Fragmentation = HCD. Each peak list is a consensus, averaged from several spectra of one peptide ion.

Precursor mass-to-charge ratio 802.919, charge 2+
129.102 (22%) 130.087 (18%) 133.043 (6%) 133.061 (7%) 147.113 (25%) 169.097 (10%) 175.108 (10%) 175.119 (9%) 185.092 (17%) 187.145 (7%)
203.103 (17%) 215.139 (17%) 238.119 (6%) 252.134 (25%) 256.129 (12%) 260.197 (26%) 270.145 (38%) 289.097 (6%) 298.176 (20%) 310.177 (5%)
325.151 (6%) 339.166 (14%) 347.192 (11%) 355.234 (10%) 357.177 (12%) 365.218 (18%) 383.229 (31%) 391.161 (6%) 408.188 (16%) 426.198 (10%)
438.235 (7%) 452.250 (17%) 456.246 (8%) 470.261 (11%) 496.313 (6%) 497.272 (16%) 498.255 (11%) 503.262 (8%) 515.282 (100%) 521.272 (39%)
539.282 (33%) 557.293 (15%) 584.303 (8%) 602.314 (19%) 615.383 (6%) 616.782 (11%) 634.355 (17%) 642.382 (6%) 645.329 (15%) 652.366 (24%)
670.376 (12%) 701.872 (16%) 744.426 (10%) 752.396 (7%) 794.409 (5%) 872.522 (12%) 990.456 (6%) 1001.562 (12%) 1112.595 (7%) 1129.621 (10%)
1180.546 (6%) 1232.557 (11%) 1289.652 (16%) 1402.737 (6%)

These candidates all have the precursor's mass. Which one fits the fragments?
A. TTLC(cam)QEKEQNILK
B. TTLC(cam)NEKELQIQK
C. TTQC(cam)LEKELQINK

Selected: A, TTLC(cam)QEKEQNILK. Count the b and y ions that match: 16 for A, 8 for B and 10 for C.

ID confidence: 0.99
Fragment ions: y1+ (147.113), y2+ (260.197), y5+ (615.383), y6+ (744.426), y7+ (872.522), y8+ (1001.562), y9+ (1129.621), y10+ (1289.652), y10++ (645.329), y11+ (1402.737), y11++ (701.872), y12++ (752.396), b2+ (203.103), b8+ (990.456), b10+ (1232.557), b10++ (616.782), y1-H2O+ (129.102), y1-NH3+ (130.087), y9-NH3+ (1112.595), b2-H2O+ (185.092), b3-H2O+ (298.176), a2+ (175.108), precursor-NH3++ (794.409), immonium C(cam) (133.043)